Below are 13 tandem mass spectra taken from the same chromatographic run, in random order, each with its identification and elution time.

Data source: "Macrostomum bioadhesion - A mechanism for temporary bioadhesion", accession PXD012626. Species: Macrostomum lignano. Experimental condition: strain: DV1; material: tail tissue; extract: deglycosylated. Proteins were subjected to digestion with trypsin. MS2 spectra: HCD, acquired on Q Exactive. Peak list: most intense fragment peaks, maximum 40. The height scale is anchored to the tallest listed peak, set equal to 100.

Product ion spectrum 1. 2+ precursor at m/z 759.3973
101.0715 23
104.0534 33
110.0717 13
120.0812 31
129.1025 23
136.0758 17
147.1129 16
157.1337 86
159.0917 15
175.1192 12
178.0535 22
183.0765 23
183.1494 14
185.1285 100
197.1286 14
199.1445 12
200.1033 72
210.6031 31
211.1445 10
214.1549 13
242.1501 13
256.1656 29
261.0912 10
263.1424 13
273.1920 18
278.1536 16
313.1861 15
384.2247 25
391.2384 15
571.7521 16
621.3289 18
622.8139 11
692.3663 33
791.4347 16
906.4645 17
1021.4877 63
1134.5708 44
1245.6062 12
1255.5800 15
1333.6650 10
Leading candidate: ALAQIDDVATELMK (99%)
Explained peaks:
ion	m/z
imm. Q	101.0715
imm. M	104.0534
y1-18	129.1025
y1	147.1129
a2	157.1337
b2	185.1285
int(AQ)	200.1033
int(QI-28)	214.1549
int(QI)	242.1501
b3	256.1656
y2	278.1536
int(LAQ)	313.1861
b4	384.2247
y3	391.2384
y5	621.3289
y11-18(2+)	622.8139
y6	692.3663
y7	791.4347
y8	906.4645
y9	1021.4877
y10	1134.5708
y11-17	1245.6062
y12	1333.6650
Recorded at 53.3 min

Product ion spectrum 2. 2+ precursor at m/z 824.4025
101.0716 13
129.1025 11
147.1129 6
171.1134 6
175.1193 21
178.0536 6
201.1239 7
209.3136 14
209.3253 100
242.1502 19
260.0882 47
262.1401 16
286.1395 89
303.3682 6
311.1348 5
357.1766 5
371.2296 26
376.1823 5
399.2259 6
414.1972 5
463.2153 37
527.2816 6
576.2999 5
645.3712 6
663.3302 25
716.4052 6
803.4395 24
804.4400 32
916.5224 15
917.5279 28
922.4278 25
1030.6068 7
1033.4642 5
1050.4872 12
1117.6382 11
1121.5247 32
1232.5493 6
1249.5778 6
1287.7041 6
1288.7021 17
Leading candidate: LGDLQAQMQSLSNDK (99%)
Explained peaks:
ion	m/z
imm. Q	101.0716
y1-18	129.1025
y1	147.1129
b2	171.1134
y2	262.1401
b3	286.1395
int(DLQ)	357.1766
a4	371.2296
y3	376.1823
b4	399.2259
int(GDLQ)	414.1972
y4	463.2153
b5	527.2816
y5	576.2999
y6	663.3302
y8	922.4278
y9-17	1033.4642
y9	1050.4872
y10	1121.5247
y11-17	1232.5493
y11	1249.5778
Probable co-eluting peptide: SGDVGNSLLSATQLQR, charge 2, m/z 823.43; its peaks: y1 175.1193, b3 260.0882, y5 645.3712, y6 716.4052, y7 803.4395, y8 916.5224, y12 1287.7041
Recorded at 41.6 min

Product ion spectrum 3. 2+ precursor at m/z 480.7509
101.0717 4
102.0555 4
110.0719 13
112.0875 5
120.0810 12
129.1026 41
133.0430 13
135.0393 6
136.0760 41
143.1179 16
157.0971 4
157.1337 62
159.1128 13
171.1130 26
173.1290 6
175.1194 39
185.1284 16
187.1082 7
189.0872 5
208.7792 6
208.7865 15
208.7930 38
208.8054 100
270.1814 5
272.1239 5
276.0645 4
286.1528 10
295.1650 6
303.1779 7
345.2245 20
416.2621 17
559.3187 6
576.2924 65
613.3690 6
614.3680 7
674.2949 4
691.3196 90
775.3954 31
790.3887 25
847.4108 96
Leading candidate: LGVDC[Carbamidomethyl]LQR (99%)
Explained peaks:
ion	m/z
imm. Q	101.0717
imm. R-17	112.0875
int(GV-28)	129.1026
imm. C(cam)	133.0430
a2	143.1179
int(GV)	157.0971
b2	171.1130
y1	175.1194
b3	270.1814
int(GVD)	272.1239
int(DC[Carbamidomethyl])	276.0645
y2-17	286.1528
y2	303.1779
y3	416.2621
y4	576.2924
y5-17	674.2949
y5	691.3196
y6	790.3887
y7	847.4108
Recorded at 30.5 min

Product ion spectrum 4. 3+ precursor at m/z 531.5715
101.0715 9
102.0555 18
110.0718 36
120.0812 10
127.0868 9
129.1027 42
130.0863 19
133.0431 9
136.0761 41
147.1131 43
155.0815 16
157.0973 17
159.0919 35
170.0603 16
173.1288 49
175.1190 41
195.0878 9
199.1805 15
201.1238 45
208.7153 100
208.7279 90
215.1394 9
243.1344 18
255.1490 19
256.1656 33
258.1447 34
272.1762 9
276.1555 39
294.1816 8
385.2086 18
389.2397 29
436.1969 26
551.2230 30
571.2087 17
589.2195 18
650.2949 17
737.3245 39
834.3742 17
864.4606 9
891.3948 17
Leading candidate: HGFC[Carbamidomethyl]SLGPSVDC[Carbamidomethyl]TR (99%)
Explained peaks:
ion	m/z
imm. H	110.0718
imm. F	120.0812
imm. C(cam)	133.0431
y1	175.1190
b2	195.0878
int(SLG)	258.1447
y3	436.1969
y4	551.2230
b5-18	571.2087
b5	589.2195
y5	650.2949
y6	737.3245
y7	834.3742
y8	891.3948
Recorded at 30.6 min

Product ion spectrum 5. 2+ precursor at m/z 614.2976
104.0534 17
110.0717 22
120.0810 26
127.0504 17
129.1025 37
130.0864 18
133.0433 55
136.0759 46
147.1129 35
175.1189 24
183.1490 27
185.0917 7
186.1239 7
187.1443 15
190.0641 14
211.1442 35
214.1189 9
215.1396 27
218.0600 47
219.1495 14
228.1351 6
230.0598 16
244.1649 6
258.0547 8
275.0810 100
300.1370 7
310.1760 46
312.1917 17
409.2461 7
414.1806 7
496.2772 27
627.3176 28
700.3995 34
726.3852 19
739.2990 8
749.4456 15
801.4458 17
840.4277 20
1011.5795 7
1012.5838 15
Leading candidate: C[Carbamidomethyl]GGLNVMSVYK (99%)
Explained peaks:
ion	m/z
imm. M	104.0534
y1-18	129.1025
y1-17	130.0864
a1	133.0433
imm. Y	136.0759
y1	147.1129
int(NV-28)	186.1239
a2	190.0641
int(NV)	214.1189
b2	218.0600
int(LN)	228.1351
b3	275.0810
y2	310.1760
y3	409.2461
y4	496.2772
y5	627.3176
y6	726.3852
y7	840.4277
Recorded at 39.4 min

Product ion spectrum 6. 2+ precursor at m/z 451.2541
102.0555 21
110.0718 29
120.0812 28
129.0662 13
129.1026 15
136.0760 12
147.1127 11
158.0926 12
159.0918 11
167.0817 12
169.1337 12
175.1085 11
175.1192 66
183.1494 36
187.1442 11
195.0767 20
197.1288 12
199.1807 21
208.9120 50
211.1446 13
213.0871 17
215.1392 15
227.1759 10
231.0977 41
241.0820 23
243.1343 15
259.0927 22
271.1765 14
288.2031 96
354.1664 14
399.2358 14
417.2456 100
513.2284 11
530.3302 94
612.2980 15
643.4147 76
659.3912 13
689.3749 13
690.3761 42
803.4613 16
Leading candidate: EELLELR (99%)
Explained peaks:
ion	m/z
a1	102.0555
y1-17	158.0926
y1	175.1192
int(LL-28)	199.1807
int(EL-28)	215.1392
int(LL)	227.1759
a2	231.0977
b2-18	241.0820
int(EL)	243.1343
b2	259.0927
y2-17	271.1765
y2	288.2031
b3-18	354.1664
y3-18	399.2358
y3	417.2456
y4	530.3302
y5	643.4147
Recorded at 39.5 min

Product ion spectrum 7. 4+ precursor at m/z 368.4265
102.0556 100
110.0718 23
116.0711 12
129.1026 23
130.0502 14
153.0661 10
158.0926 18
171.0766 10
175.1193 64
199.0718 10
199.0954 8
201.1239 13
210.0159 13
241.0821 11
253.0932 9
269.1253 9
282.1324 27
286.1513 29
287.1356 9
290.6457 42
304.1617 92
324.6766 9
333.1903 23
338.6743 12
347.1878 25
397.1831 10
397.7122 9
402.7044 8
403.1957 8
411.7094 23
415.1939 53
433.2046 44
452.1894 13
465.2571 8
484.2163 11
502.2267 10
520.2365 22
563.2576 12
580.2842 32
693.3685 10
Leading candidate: KAQHDLEESEER (99%)
Explained peaks:
ion	m/z
imm. E	102.0556
imm. H	110.0718
y1-17	158.0926
y1	175.1193
int(HD)	253.0932
b5-17(2+)	282.1324
y2-18	286.1513
y2-17	287.1356
b5(2+)	290.6457
y2	304.1617
b6-17(2+)	338.6743
b6(2+)	347.1878
b7-18(2+)	402.7044
b7-17(2+)	403.1957
b7(2+)	411.7094
y3-18	415.1939
y3	433.2046
int(AQHD)	452.1894
b4	465.2571
y4-18	502.2267
y4	520.2365
b5-17	563.2576
b5	580.2842
b6	693.3685
Recorded at 15.6 min

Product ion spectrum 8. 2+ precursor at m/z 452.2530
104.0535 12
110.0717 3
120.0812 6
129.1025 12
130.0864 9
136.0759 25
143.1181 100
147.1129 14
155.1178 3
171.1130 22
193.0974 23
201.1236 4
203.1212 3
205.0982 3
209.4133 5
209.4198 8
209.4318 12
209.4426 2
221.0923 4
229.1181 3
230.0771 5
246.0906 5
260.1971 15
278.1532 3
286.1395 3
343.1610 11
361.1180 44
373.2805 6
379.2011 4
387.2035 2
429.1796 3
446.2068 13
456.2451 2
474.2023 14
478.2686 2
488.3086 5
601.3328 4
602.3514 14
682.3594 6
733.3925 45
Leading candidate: AVMNDILK (99%)
Explained peaks:
ion	m/z
imm. M	104.0535
y1-18	129.1025
y1-17	130.0864
a2	143.1181
y1	147.1129
b2	171.1130
int(DI-28)	201.1236
int(DI)	229.1181
int(ND)	230.0771
int(MN)	246.0906
y2	260.1971
int(NDI)	343.1610
int(MND)	361.1180
y3	373.2805
int(NDIL)	456.2451
int(MNDI)	474.2023
y4	488.3086
y5	602.3514
y6	733.3925
Recorded at 36.8 min

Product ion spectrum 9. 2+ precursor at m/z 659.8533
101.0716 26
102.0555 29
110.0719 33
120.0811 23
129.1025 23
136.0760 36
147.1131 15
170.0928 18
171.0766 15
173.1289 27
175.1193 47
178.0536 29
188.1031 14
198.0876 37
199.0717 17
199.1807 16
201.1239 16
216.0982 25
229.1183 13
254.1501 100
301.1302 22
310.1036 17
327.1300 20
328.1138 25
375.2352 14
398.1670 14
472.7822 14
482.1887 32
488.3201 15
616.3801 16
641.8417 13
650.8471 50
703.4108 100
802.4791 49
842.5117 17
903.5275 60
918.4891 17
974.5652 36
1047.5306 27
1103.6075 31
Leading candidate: QSEATVSQLTVR (99%)
Explained peaks:
ion	m/z
a1	101.0716
imm. E	102.0555
int(TV-28)	173.1289
y1	175.1193
a2	188.1031
b2-18	198.0876
b2-17	199.0717
int(TV)	201.1239
b2	216.0982
b3-18	327.1300
b3-17	328.1138
y3	375.2352
b4-18	398.1670
y4	488.3201
y5	616.3801
precursor-18(2+)	650.8471
y6	703.4108
y7	802.4791
y8	903.5275
y9	974.5652
y10	1103.6075
Recorded at 30.5 min

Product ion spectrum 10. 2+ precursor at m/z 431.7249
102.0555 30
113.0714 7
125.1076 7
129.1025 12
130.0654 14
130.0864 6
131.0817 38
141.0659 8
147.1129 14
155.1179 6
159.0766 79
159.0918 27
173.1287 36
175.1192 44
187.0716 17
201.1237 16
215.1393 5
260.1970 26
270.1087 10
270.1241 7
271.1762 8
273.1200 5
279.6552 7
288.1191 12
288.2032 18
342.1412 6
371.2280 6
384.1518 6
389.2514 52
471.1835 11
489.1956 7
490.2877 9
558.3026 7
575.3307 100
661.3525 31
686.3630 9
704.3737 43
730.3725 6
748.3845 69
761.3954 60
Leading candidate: TGEWTLR (99%)
Explained peaks:
ion	m/z
imm. E	102.0555
a2	131.0817
b2-18	141.0659
b2	159.0766
imm. W	159.0918
y1	175.1192
int(GE)	187.0716
int(TL)	215.1393
b3-18	270.1087
y2-17	271.1762
y4-17(2+)	279.6552
b3	288.1191
y2	288.2032
y3	389.2514
y4-17	558.3026
y4	575.3307
y5-18	686.3630
y5	704.3737
y6	761.3954
Recorded at 34.0 min

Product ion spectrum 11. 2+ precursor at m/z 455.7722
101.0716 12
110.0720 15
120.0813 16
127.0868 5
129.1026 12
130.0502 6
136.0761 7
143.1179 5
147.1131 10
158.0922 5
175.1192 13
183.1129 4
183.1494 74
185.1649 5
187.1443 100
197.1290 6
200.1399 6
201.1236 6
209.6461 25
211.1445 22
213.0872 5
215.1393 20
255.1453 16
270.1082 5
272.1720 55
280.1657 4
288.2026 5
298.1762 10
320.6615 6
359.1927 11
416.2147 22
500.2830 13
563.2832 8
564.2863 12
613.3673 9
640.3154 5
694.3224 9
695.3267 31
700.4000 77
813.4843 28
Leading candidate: PLSLVEPR (90%)
Explained peaks:
ion	m/z
y1-17	158.0922
y1	175.1192
int(LS-18)	183.1129
a2	183.1494
int(LS)	201.1236
b2	211.1445
y2-17	255.1453
y2	272.1720
b3-18	280.1657
b3	298.1762
y4	500.2830
y5	613.3673
y6	700.4000
y7	813.4843
Recorded at 34.4 min

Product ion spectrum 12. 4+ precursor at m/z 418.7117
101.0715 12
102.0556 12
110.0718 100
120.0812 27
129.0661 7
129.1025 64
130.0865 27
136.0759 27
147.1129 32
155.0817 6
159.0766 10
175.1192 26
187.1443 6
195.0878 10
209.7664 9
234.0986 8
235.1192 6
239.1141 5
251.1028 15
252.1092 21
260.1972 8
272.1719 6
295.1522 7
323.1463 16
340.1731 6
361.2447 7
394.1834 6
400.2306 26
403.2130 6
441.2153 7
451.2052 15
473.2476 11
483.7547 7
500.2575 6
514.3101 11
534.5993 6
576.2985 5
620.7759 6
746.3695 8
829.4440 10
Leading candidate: AGGHAQPSHGPNEATIK (99%)
Explained peaks:
ion	m/z
a2	101.0715
imm. E	102.0556
imm. H	110.0718
b2	129.0661
y1-18	129.1025
y1-17	130.0865
y1	147.1129
int(GGH)	252.1092
y2	260.1972
a4	295.1522
b4	323.1463
y3	361.2447
b5	394.1834
y9(2+)	483.7547
b13(2+)	620.7759
y8	829.4440
Recorded at 16.2 min

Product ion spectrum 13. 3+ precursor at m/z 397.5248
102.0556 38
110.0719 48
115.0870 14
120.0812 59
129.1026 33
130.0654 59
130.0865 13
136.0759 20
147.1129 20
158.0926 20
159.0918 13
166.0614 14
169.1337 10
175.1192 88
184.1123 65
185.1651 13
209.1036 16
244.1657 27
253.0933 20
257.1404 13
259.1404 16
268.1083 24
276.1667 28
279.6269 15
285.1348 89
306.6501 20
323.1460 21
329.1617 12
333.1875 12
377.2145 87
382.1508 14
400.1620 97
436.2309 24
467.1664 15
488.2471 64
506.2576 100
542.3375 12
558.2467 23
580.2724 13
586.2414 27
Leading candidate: FHDWVETTR (99%)
Explained peaks:
ion	m/z
imm. E	102.0556
imm. H	110.0719
imm. F	120.0812
y1-17	158.0926
imm. W	159.0918
y1	175.1192
int(HD)	253.0933
a2	257.1404
y2-17	259.1404
y2	276.1667
b2	285.1348
y3	377.2145
b3-18	382.1508
b3	400.1620
y4-18	488.2471
y4	506.2576
a4	558.2467
b4	586.2414
Recorded at 31.0 min